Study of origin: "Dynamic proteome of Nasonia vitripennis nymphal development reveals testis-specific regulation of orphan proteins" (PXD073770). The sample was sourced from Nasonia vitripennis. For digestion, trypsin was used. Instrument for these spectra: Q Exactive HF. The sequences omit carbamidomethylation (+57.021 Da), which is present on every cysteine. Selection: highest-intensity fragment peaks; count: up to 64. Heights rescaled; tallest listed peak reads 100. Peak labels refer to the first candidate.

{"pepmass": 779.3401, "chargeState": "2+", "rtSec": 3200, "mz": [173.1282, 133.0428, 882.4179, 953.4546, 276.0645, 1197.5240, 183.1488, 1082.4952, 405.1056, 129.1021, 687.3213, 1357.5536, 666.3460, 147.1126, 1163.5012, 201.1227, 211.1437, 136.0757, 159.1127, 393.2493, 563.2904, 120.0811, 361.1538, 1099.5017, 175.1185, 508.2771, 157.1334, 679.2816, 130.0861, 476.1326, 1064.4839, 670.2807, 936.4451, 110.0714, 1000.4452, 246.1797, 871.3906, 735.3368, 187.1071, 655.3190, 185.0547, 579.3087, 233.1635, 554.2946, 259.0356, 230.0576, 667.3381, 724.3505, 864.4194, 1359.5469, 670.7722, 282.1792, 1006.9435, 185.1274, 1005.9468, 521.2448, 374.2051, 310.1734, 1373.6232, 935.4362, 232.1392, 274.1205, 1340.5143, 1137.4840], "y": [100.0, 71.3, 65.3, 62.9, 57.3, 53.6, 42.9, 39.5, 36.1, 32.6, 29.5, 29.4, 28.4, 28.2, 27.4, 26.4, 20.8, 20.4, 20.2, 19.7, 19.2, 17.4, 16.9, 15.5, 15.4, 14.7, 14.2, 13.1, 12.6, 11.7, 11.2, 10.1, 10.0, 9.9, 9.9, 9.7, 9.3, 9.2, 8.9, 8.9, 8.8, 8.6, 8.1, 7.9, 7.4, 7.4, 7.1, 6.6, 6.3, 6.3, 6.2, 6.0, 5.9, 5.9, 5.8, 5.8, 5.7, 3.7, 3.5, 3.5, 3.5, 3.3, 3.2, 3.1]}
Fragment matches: 120.0811: F immonium, 129.1021: y1-18, 130.0861: y1-17, 133.0428: C(cam) immonium, 147.1126: y1, 173.1282: a2, 201.1227: b2, 246.1797: y2, 274.1205: LC internal, 276.0645: CD internal, 361.1538: b3, 393.2493: y3, 405.1056: CDE internal, 508.2771: y4, 579.3087: y5, 666.3460: y6, 670.2807: y12-18^2, 670.7722: y12-17^2, 679.2816: y12^2, 882.4179: y8, 935.4362: y9-18, 953.4546: y9, 1064.4839: y10-18, 1082.4952: y10, 1197.5240: y11, 1340.5143: y12-17, 1357.5536: y12
Proposed sequence: SLCDEATDSADFVK
Est. probability: 99%
Modifications: only the fixed ones
Precursor error: -0.5 ppm
Bond coverage: 11 of 13